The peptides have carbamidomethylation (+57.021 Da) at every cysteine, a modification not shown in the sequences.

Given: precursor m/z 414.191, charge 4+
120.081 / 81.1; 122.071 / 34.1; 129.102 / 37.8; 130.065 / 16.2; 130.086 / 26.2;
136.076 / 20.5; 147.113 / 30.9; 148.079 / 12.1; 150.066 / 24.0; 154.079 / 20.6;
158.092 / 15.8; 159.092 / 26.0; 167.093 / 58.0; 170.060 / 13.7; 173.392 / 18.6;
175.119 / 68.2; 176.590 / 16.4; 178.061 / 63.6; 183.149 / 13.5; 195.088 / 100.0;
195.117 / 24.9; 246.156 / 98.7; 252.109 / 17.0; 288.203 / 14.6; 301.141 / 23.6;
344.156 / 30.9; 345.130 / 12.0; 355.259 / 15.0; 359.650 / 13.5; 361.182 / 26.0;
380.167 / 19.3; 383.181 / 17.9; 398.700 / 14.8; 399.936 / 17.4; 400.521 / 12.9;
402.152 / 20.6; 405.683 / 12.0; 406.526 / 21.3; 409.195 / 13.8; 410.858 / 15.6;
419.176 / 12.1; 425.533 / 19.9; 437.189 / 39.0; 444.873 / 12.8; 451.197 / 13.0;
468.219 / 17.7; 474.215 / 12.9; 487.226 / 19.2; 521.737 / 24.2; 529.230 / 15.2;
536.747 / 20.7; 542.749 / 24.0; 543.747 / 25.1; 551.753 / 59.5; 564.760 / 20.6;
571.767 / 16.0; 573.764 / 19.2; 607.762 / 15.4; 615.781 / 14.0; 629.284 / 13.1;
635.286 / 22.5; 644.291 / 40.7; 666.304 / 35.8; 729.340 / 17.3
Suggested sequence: GHGAGGASILTFWDAR with a calcium ion in place of two protons (+37.947 Da); the site is not settled
Match confidence: 0.90
Neutral mass: 1652.735 Da
Identified fragments: 120.081 immonium F; 158.092 y1-NH3; 159.092 immonium W; 167.093 a2; 175.119 y1; 195.088 b2; 246.156 y2; 252.109 b3; 380.167 b5; 399.936 y15^4+; 409.195 a6; 419.176 b6-H2O; 437.189 b6; 521.737 y8-NH3^2+; 564.760 y9-H2O^2+; 573.764 y9^2+; 629.284 y11-NH3^2+; 666.304 y12^2+

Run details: Sample details: organism: human gut microbiota; material: fecal microbes (stool). enzyme=trypsin. Mass spectrometer: Orbitrap Fusion. Fragmentation method: HCD.